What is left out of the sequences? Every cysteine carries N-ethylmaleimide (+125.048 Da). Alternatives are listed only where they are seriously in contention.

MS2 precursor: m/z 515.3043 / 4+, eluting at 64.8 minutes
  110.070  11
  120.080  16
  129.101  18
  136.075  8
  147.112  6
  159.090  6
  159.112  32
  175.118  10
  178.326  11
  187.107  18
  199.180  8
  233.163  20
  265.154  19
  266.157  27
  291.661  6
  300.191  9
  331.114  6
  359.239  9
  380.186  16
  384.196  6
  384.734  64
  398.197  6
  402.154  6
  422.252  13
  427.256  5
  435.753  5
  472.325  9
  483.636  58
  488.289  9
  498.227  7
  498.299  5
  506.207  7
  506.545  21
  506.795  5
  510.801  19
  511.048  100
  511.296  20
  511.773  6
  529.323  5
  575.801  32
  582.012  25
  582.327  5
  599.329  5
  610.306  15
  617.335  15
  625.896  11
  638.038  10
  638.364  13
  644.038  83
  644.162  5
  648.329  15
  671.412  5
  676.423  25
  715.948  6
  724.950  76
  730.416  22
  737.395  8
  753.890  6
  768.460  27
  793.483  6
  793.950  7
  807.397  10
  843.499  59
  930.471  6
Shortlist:
  KWGTHPTLRPEIGLLALR, probability 99%
Modifications: none; Chemical formula: C95H156N28O23; Error: -0.8 ppm; Matched intensity: 45%; Bond coverage: 10 of 17; Neutral mass: 2057.188 Da
Peaks accounted for: 175.118 [y1] | 359.239 [y3] | 472.325 [y4] | 625.896 [y11 2+] | 676.423 [y12 2+] | 724.950 [y13 2+] | 483.636 [y13 3+] | 793.483 [y14 2+] | 529.323 [y14 3+] | 582.012 [y16 3+] | 644.038 [y17 3+] | 610.306 [b5] | 737.395 [b13 2+] | 793.950 [b14 2+] | 715.948 [y13-H2O 2+] | 510.801 [p-H2O 4+] | 511.048 [p-NH3 4+] | 110.070 [imm H] | 159.090 [imm W] | 511.296 [p-NH3 4+ iso1]

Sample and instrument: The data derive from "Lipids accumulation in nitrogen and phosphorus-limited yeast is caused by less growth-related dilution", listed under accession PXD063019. The study covers Yarrowia lipolytica and Rhodotorula toruloides. Sample details: strain: IFO0880; material: cells; method: label-free data-dependent acquisition, Orbitrap Fusion Lumos. The digestion used trypsin. Fragmentation type: HCD.